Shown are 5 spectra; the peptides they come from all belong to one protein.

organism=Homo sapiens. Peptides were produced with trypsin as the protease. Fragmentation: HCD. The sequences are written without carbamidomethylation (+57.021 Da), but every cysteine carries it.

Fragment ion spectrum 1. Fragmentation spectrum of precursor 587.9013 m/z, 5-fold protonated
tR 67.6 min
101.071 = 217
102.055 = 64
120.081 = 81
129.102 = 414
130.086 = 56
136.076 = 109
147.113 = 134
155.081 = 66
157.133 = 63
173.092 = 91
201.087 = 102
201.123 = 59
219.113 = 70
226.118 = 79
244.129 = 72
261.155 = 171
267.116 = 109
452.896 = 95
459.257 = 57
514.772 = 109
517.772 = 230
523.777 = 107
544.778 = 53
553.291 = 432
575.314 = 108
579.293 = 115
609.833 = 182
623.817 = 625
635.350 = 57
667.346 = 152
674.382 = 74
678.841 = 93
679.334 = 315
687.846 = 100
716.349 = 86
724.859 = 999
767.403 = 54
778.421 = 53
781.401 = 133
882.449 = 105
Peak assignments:
ion	m/z
y1 +K	147.11
y2 +N	261.16
y5 +NSL	575.31
y6 +V	674.38
y8(2+) +DK	459.26
y9(2+) +E	523.78
y11(2+) +AE	623.82
y12(2+) +Q	687.85
b7	778.42
b9(2+) +QQ	517.77
b10(2+) +A	553.29
b11(2+) +L	609.83
b12(2+) +D	667.35
b13(2+) +D	724.86
b14(2+) +L	781.40
y1-H2O	129.10
y1-NH3	130.09
y2-NH3	244.13
y9-H2O(2+)	514.77
y10-H2O(2+)	579.29
y12-H2O(2+)	678.84
y12-NH3(2+)	679.33
b10-NH3(2+)	544.78
b13-NH3(2+)	716.35
internal-EA-CO	173.09
internal-EA	201.09
internal-SL	201.12
imm(Q)	101.07
imm(E)	102.06
Putative peptide: KALQEAHQQALDDLQAEEDKVNSLNK
Est. probability: 0.99
Alternative assignments: -

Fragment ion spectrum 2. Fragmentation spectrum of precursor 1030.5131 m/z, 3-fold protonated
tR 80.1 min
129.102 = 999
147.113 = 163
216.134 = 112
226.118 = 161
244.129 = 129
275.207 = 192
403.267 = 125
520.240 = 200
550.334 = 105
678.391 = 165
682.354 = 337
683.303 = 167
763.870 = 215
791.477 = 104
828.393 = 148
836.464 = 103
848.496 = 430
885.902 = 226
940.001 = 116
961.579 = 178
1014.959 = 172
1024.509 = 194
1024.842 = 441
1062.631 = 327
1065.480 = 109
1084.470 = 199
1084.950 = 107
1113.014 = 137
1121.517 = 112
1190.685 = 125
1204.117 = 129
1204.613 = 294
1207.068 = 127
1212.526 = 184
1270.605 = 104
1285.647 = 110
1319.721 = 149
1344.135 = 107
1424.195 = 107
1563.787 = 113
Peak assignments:
ion	m/z
y1 +K	147.11
y2 +K	275.21
y3 +Q	403.27
y4 +F	550.33
y5 +Q	678.39
y6 +L	791.48
y7 +G	848.50
y8 +L	961.58
y9 +T	1062.63
y10 +Q	1190.69
y11 +E	1319.72
y13 +ED	1563.79
y20(2+)	1204.12
y21(2+) +Y	1285.65
b2 +KD	244.13
b4 +FE	520.24
b5 +Y	683.30
b8 +CQL	1084.47
b9 +Q	1212.53
b12(2+) +SKV	763.87
b13(2+) +E	828.39
b14(2+) +D	885.90
b18(2+)	1121.52
b21(2+) +GLQ	1270.61
b22(2+) +F	1344.14
y1-H2O	129.10
b2-H2O	226.12
b18-NH3(2+)	1113.01
a2	216.13
p-H2O(3+)	1024.51
p-NH3(3+)	1024.84
y20(2+) M+1	1204.61
Putative peptide: KDFEYCQLQSKVEDEQTLGLQFQKK
Est. probability: 0.99
Alternative assignments: -

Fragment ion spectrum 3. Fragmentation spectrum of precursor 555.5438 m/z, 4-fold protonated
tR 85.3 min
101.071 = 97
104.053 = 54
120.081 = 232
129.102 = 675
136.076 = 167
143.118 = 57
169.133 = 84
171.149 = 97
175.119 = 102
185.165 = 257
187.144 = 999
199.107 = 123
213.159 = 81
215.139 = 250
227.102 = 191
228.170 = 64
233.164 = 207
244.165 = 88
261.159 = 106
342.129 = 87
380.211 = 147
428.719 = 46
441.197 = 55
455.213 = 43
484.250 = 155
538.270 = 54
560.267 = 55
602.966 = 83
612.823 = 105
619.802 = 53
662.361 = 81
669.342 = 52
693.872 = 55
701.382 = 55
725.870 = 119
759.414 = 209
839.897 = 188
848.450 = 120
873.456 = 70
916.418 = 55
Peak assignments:
ion	m/z
y1 +R	175.12
y5	662.36
y6 +P	759.41
y6(2+)	380.21
y7 +N	873.46
y9(2+) +AM	538.27
y10(2+) +Y	619.80
y11(2+) +V	669.34
y14(2+) +PED	839.90
y14(3+)	560.27
y15(3+) +K	602.97
b2 +TL	215.14
y7-NH3(2+)	428.72
a2	187.14
internal-LV-CO	185.17
internal-PE-CO	199.11
internal-LV	213.16
internal-PE	227.10
internal-VK	228.17
internal-PED	342.13
internal-PEDV	441.20
imm(M)	104.05
imm(F)	120.08
imm(Y)	136.08
Putative peptide: TLVVKPEDVYAMNPPKFDR
Est. probability: 0.99
Alternative assignments: -

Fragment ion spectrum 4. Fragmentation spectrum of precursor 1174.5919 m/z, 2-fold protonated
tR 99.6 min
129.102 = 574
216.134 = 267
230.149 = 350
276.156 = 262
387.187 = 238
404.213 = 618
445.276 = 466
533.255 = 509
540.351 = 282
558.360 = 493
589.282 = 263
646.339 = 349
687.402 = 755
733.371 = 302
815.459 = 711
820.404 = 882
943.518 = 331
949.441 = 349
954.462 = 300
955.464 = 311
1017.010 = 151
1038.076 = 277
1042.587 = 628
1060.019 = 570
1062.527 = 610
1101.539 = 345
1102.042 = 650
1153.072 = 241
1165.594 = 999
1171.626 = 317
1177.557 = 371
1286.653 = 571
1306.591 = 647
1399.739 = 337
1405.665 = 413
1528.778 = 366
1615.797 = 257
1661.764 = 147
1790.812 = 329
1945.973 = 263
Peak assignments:
ion	m/z
y2 +EK	276.16
y3 +Q	404.21
y4 +E	533.26
y5 +L	646.34
y6 +S	733.37
y7 +S	820.40
y8 +E	949.44
y9 +L	1062.53
y10 +D	1177.56
y10(2+)	589.28
y11 +E	1306.59
y12 +V	1405.67
y15 +EQQ	1790.81
y18(2+) +SKL	1060.02
b2 +TK	230.15
b4 +SK	445.28
b5 +L	558.36
b6 +E	687.40
b7 +Q	815.46
b8 +Q	943.52
b9 +V	1042.59
b10 +E	1171.63
b11 +D	1286.65
b12 +L	1399.74
b13 +E	1528.78
b19(2+)	1101.54
y1-H2O	129.10
y3-NH3	387.19
b5-H2O	540.35
p-H2O(2+)	1165.59
internal-KS	216.13
b19(2+) M+1	1102.04
Putative peptide: TKSKLEQQVEDLESSLEQEK
Est. probability: 0.99
Alternative assignments: -

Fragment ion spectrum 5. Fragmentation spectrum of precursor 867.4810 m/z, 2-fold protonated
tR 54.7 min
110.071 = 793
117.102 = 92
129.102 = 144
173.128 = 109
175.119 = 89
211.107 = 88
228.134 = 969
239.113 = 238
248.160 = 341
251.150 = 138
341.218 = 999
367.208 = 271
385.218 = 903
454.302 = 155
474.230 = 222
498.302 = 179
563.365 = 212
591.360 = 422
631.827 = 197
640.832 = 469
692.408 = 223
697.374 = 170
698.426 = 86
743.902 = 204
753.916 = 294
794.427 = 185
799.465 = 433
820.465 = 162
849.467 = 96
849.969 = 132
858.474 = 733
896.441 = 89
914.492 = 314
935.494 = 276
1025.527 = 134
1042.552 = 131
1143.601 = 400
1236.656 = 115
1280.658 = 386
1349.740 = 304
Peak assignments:
ion	m/z
y2 +TK	248.16
y3 +H	385.22
y4 +I	498.30
y7 +TSL	799.47
y8 +N[Deamidated]	914.49
y9 +Q	1042.55
y10 +T	1143.60
y11 +H	1280.66
y11(2+)	640.83
y12(2+) +L	697.37
y13(2+) +L	753.92
b2 +VQ	228.13
b3 +L	341.22
b4 +L	454.30
b5 +H	591.36
b6 +T	692.41
b7 +Q	820.47
b8 +N[Deamidated]	935.49
b11 +TSL	1236.66
b12 +I	1349.74
b13(2+) +H	743.90
b14(2+) +T	794.43
y1-H2O	129.10
y3-H2O	367.21
y9-NH3	1025.53
y11-H2O(2+)	631.83
b2-NH3	211.11
a5	563.37
p-H2O(2+)	858.47
internal-HT	239.11
internal-LH	251.15
imm(H)	110.07
Putative peptide: VQLLHTQN[Deamidated]TSLIHTK
Est. probability: 0.99
Alternative assignments: -

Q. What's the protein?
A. Myosin-3 (MYH3, P11055).